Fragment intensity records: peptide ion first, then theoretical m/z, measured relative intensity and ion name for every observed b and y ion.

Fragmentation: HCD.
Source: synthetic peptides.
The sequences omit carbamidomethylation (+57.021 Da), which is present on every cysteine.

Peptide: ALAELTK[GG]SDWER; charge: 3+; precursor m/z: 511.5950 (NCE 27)
175.119 13.0 y(1)+, 185.128 52.0 b(2)+, 256.166 9.0 b(3)+, 304.162 10.0 y(2)+
385.208 4.0 b(4)+, 467.723 20.0 y(6)++, 490.241 27.0 y(3)+, 498.292 3.0 b(5)+
518.246 45.0 y(7)++, 574.788 58.0 y(8)++, 599.340 2.0 b(6)+, 605.268 18.0 y(4)+
639.310 17.0 y(9)++, 674.828 100.0 y(10)++, 692.300 71.0 y(5)+, 731.370 8.0 y(11)++
934.438 22.0 y(6)+, 1035.485 28.0 y(7)+, 1148.569 14.0 y(8)+

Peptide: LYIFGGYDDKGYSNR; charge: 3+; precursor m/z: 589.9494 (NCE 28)
175.119 1.0 y(1)+, 277.155 38.0 b(2)+, 376.194 2.0 y(3)+, 390.239 5.0 b(3)+
420.204 2.0 y(7)++, 477.717 2.0 y(8)++, 539.257 1.0 y(4)+, 559.249 2.0 y(9)++
587.760 8.0 y(10)++, 596.279 9.0 y(5)+, 616.271 50.0 y(11)++, 689.805 100.0 y(12)++
724.374 4.0 y(6)+, 746.347 95.0 y(13)++, 827.878 18.0 y(14)++, 839.401 4.0 y(7)+
954.428 4.0 y(8)+, 1231.534 5.0 y(11)+, 1378.602 1.0 y(12)+

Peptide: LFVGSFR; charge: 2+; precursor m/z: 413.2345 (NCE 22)
261.160 46.0 b(2)+, 283.158 3.0 y(5)++, 356.692 3.0 y(6)++, 360.228 3.0 b(3)+
409.219 2.0 y(3)+, 466.241 41.0 y(4)+, 565.309 100.0 y(5)+, 712.378 14.0 y(6)+

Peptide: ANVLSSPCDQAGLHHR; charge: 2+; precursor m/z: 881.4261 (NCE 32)
175.119 15.0 y(1)+, 186.087 73.0 b(2)+, 285.156 69.0 b(3)+, 312.178 20.0 y(2)+
398.240 8.0 b(4)+, 449.237 16.0 y(3)+, 485.272 5.0 b(5)+, 547.251 3.0 y(9)++
562.321 3.0 y(4)+, 595.778 35.0 y(10)++, 619.342 14.0 y(5)+, 639.294 13.0 y(11)++
682.810 10.0 y(12)++, 690.379 9.0 y(6)+, 739.352 8.0 y(13)++, 788.886 7.0 y(14)++
818.438 39.0 y(7)+, 933.465 11.0 y(8)+, 1093.496 9.0 y(9)+, 1190.548 100.0 y(10)+
1277.580 43.0 y(11)+, 1364.612 70.0 y(12)+, 1477.696 18.0 y(13)+, 1587.733 3.0 b(15)+

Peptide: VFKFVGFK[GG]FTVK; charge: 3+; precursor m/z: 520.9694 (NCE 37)
147.113 100.0 y(1)+, 246.181 48.0 y(2)+, 247.144 24.0 b(2)+, 347.229 28.0 y(3)+
375.239 21.0 b(3)+, 494.297 62.0 y(4)+, 522.307 36.0 b(4)+, 657.882 13.0 y(10)++
736.435 35.0 y(5)+, 883.504 27.0 y(6)+, 940.525 64.0 y(7)+, 1039.594 39.0 y(8)+
1186.662 43.0 y(9)+

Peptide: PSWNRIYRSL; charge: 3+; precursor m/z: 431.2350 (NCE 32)
132.102 3.0 y(1)+, 185.092 2.0 b(2)+, 219.134 1.0 y(2)+, 461.267 2.0 y(7)++
538.298 4.0 y(4)+, 554.307 20.0 y(8)++, 597.823 100.0 y(9)++, 651.382 3.0 y(5)+

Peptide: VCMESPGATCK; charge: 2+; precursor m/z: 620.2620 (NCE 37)
147.113 5.0 y(1)+, 260.106 54.0 b(2)+, 307.143 29.0 y(2)+, 317.155 4.0 y(6)++
391.147 4.0 b(3)+, 408.191 30.0 y(3)+, 479.228 9.0 y(4)+, 536.250 12.0 y(5)+
633.302 100.0 y(6)+, 720.334 45.0 y(7)+, 849.377 29.0 y(8)+, 980.418 34.0 y(9)+
1140.448 5.0 y(10)+

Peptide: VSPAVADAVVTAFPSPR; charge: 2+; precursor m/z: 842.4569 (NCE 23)
187.108 2.0 b(2)+, 272.172 3.0 y(2)+, 355.198 11.0 b(4)+, 359.204 3.0 y(3)+
454.266 15.0 b(5)+, 456.257 34.0 y(4)+, 525.303 10.0 b(6)+, 603.325 33.0 y(5)+
640.330 5.0 b(7)+, 674.362 13.0 y(6)+, 711.367 14.0 b(8)+, 749.407 100.0 y(15)++
775.410 27.0 y(7)+, 792.923 5.0 y(16)++, 810.436 19.0 b(9)+, 874.478 33.0 y(8)+
909.504 11.0 b(10)+, 973.547 18.0 y(9)+, 1010.552 3.0 b(11)+, 1044.584 9.0 y(10)+
1081.589 6.0 b(12)+, 1159.611 19.0 y(11)+, 1228.657 9.0 b(13)+, 1230.648 34.0 y(12)+
1329.716 7.0 y(13)+, 1400.753 2.0 y(14)+, 1497.806 2.0 y(15)+

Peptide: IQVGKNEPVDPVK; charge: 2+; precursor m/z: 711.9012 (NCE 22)
147.113 11.0 y(1)+, 242.150 52.0 b(2)+, 246.181 2.0 y(2)+, 341.218 16.0 b(3)+
343.234 100.0 y(3)+, 398.240 3.0 b(4)+, 458.261 9.0 y(4)+, 526.335 5.0 b(5)+
540.788 2.0 b(10)++, 541.796 4.0 y(10)++, 589.314 6.0 b(11)++, 591.330 51.0 y(11)++
638.848 6.0 b(12)++, 640.378 6.0 b(6)+, 654.382 22.0 y(6)+, 655.359 22.0 y(12)++
769.420 19.0 b(7)+, 783.425 5.0 y(7)+, 897.468 23.0 y(8)+, 965.541 7.0 b(9)+
1025.563 5.0 y(9)+, 1080.568 82.0 b(10)+, 1082.584 30.0 y(10)+, 1181.652 41.0 y(11)+
1276.690 7.0 b(12)+

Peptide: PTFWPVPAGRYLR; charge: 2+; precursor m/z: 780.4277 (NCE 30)
175.119 52.0 y(1)+, 199.108 18.0 b(2)+, 288.203 4.0 y(2)+, 346.176 61.0 b(3)+
514.804 35.0 y(9)++, 532.255 31.0 b(4)+, 607.843 30.0 y(10)++, 629.308 12.0 b(5)+
681.378 31.0 y(11)++, 728.377 11.0 b(6)+, 731.901 20.0 y(12)++, 832.479 36.0 y(7)+
1028.600 100.0 y(9)+, 1109.589 4.0 b(10)+, 1214.679 4.0 y(10)+, 1385.736 22.0 b(12)+

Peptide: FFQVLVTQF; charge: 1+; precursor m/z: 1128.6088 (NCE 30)
294.145 5.0 y(2)+, 295.144 18.0 b(2)+, 395.193 9.0 y(3)+, 423.203 100.0 b(3)+
522.271 61.0 b(4)+, 635.355 34.0 b(5)+, 734.424 10.0 b(6)+, 835.471 3.0 b(7)+

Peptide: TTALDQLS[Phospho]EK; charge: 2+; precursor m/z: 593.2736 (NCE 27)
147.113 17.0 y(1)+, 203.103 69.0 b(2)+, 274.140 25.0 b(3)+, 276.155 3.0 y(2)+
387.224 9.0 b(4)+, 443.154 15.0 y(3)+, 502.251 5.0 b(5)+, 542.750 4.0 y(9)++
556.238 5.0 y(4)+, 684.296 5.0 y(5)+, 799.323 60.0 y(6)+, 912.407 44.0 y(7)+
983.445 100.0 y(8)+, 1084.492 4.0 y(9)+

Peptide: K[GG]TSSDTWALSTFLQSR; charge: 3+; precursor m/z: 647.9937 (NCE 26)
175.119 5.0 y(1)+, 262.151 15.0 y(2)+, 325.685 4.0 y(5)++, 344.193 3.0 b(2)+
376.208 3.0 y(6)++, 390.210 23.0 y(3)+, 419.725 3.0 y(7)++, 431.225 2.0 b(3)+
460.709 22.0 b(7)++, 476.267 6.0 y(8)++, 496.228 49.0 b(8)++, 503.294 46.0 y(4)+
552.770 24.0 b(9)++, 596.286 12.0 b(10)++, 650.362 52.0 y(5)+, 734.332 30.0 b(6)+
751.410 52.0 y(6)+, 838.442 100.0 y(7)+, 850.418 5.0 y(15)++, 920.411 22.0 b(7)+
951.526 39.0 y(8)+, 991.448 69.0 b(8)+, 1022.563 14.0 y(9)+, 1104.532 10.0 b(9)+